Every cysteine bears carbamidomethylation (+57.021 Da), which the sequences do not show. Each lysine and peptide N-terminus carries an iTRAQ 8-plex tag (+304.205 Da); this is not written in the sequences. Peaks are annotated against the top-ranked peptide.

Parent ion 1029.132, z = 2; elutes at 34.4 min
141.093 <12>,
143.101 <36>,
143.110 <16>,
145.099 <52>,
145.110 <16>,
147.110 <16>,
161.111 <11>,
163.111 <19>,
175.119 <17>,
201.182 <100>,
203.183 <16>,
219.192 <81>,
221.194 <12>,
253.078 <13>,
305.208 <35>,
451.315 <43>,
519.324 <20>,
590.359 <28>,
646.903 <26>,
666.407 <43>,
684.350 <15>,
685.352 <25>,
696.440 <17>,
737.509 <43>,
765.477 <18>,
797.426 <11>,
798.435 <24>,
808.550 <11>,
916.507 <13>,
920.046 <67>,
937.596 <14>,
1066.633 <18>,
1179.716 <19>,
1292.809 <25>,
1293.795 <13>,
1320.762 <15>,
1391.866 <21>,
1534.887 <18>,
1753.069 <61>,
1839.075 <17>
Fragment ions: 451.315 y1; 590.359 b5^2+; 646.903 b6^2+; 666.407 y3; 696.440 b7^2+; 737.509 b1; 765.477 y4; 808.550 b2; 937.596 b3; 1066.633 b4; 1179.716 b5; 1292.809 b6; 1320.762 y9; 1391.866 b7
ID: KAEELIVSQK (0.99)
PTMs: only the fixed ones
Theoretical neutral mass: 2056.2660 Da
Matched intensity: 32%
Cleavages seen: 8 of 9
Source protein: Aspartate aminotransferase (C7M84_010897, A0A3R7MVJ7)
Observed mass: 2056.249 Da

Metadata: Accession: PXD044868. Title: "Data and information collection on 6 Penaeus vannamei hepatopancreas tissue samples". Derived from Penaeus vannamei. Sample details: material: hepatopancreas; treatment: white spot syndrome virus infection; time: 12 h post infection. The sample was digested using trypsin. Data acquired on Q Exactive HF.